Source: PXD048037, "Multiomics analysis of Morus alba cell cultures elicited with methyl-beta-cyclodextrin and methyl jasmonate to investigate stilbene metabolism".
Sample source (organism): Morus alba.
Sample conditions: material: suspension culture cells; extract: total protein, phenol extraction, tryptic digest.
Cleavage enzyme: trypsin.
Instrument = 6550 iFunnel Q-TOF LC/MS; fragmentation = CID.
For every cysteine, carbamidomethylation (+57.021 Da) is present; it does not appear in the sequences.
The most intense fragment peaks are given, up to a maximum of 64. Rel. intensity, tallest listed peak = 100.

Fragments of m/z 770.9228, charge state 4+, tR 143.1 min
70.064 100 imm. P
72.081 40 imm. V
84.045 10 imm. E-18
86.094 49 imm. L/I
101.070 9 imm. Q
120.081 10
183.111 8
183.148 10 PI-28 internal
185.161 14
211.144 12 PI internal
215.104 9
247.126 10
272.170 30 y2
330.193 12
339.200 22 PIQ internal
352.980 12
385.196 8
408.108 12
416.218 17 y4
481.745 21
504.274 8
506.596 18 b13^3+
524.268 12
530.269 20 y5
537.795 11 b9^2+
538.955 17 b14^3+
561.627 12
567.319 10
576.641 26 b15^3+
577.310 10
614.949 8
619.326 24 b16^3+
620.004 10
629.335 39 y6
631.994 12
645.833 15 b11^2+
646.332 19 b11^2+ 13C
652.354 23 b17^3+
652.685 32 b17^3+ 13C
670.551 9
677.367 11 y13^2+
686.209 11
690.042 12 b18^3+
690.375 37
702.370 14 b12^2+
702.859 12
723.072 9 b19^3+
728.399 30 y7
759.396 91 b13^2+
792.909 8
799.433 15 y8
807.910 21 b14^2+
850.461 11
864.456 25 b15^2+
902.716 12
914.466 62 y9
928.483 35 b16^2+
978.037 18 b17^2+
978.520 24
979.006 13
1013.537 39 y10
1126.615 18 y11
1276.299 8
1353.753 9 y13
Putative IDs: {"HAM[Oxidation]EIIHLLTDLNPIQVIVDAVVNSGPR": 0.98}
Modified residues: oxidation on M3 | Backbone bonds with an ion: 16 of 27 | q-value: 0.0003 | Order not shown by the fragments: H1-L9, T10-D11, S25-G26, P27-R28